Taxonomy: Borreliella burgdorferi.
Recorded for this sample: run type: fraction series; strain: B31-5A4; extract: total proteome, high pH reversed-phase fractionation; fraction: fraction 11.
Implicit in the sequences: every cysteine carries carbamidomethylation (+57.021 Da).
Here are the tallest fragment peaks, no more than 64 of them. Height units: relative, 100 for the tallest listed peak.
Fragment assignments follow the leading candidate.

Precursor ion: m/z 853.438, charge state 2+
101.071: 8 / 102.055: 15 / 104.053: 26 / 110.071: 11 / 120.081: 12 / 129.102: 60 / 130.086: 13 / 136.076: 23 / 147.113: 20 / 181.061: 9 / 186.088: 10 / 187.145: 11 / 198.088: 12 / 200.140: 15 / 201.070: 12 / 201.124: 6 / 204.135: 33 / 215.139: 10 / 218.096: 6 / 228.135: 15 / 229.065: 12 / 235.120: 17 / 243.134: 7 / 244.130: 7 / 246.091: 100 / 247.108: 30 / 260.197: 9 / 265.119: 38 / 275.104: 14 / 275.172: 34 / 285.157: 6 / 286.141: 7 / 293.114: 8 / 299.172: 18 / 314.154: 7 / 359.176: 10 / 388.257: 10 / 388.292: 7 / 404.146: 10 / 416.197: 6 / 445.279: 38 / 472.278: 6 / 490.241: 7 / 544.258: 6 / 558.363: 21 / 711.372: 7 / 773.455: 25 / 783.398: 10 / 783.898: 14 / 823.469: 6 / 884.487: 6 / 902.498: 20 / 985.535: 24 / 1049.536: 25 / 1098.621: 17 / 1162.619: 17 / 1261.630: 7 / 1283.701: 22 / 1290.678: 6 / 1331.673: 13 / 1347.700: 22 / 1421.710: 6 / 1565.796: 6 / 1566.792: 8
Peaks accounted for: 246.09 (b2+), 129.10 (y1-H2O+), 445.28 (y5+), 275.17 (y3+), 204.14 (y2+), 104.05 (M immonium), 1049.54 (y10+), 773.46 (y8+), 985.54 (y10-CH4SO+), 1347.70 (y13+), 1283.70 (y13-CH4SO+), 558.36 (y6+), 147.11 (y1+), 902.50 (y9+), 299.17 (IGQ internal), 1162.62 (y11+), 1098.62 (y11-CH4SO+), 102.06 (E immonium), 200.14 (NI-CO internal), 228.14 (NI internal), 130.09 (y1-NH3+), 229.07 (b2-NH3+), 359.18 (b3+), 186.09 (GQ internal), 388.26 (y4+), 101.07 (Q immonium), 1290.68 (y12+), 416.20 (b4+), 884.49 (y9-H2O+), 544.26 (b5+), 285.16 (NIG internal), 218.10 (a2+)
Peptide matches: {"MNIGQLM(+15.99)ESQLGLAGK": 0.99}
Mods: oxidation on M7; Formula: C71H124N20O24S2; Backbone bonds with an ion: 13 of 15; Order not fixed by the main ion series: M1-N2, S9-Q10